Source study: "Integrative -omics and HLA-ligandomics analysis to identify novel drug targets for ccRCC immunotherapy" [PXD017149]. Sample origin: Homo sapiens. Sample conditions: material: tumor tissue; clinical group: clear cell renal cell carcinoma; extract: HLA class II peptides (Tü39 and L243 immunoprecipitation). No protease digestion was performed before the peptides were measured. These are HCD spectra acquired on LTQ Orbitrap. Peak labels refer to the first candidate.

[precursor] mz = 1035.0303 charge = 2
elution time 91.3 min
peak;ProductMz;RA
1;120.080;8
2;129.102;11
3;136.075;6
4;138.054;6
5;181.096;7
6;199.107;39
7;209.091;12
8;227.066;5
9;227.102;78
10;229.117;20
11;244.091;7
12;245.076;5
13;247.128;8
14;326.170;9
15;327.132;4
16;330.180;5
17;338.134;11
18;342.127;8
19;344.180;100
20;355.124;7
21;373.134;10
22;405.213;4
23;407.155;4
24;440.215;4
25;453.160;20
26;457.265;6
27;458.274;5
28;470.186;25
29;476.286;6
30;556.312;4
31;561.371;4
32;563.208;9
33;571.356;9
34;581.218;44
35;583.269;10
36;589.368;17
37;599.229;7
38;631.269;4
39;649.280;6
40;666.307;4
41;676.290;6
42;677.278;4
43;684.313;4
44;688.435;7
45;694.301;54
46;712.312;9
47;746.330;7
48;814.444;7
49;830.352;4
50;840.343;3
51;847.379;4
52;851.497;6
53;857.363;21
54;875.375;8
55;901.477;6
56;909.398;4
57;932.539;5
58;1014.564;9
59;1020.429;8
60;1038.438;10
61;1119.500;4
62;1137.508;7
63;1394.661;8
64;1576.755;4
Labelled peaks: 120.080 = F immonium, 136.075 = Y immonium, 199.107 = a2, 209.091 = b2-H2O, 227.066 = internal ED-H2O, 227.102 = b2, 229.117 = y2-H2O, 244.091 = internal DQ, 245.076 = internal ED, 247.128 = y2, 326.170 = y3-H2O, 327.132 = internal YY, 338.134 = b3-H2O, 342.127 = internal PED, 344.180 = y3, 355.124 = internal EDQ-H2O, 373.134 = internal EDQ, 405.213 = internal QLY, 440.215 = internal LYY, 453.160 = b4-H2O, 457.265 = y4, 470.186 = internal PEDQ, 476.286 = internal KFLS, 581.218 = b5-H2O, 583.269 = internal PEDQL, 599.229 = b5, 684.313 = a6, 694.301 = b6-H2O, 712.312 = b6, 746.330 = internal PEDQLY, 847.379 = a7, 857.363 = b7-H2O, 875.375 = b7, 932.539 = y8, 1020.429 = b8-H2O, 1038.438 = b8, 1119.500 = b9-H2O, 1137.508 = b9, 1394.661 = b11-H2O
Best match: EPEDQLYYVKFLSLPEV - almost certain
Modifications: none; Mass error: +2.7 ppm; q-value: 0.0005; Protein match: Probable serine carboxypeptidase CPVL (CPVL, Q9H3G5); Order not shown by the fragments: E1-P2, E3-Q5, K10-S13, E16-V17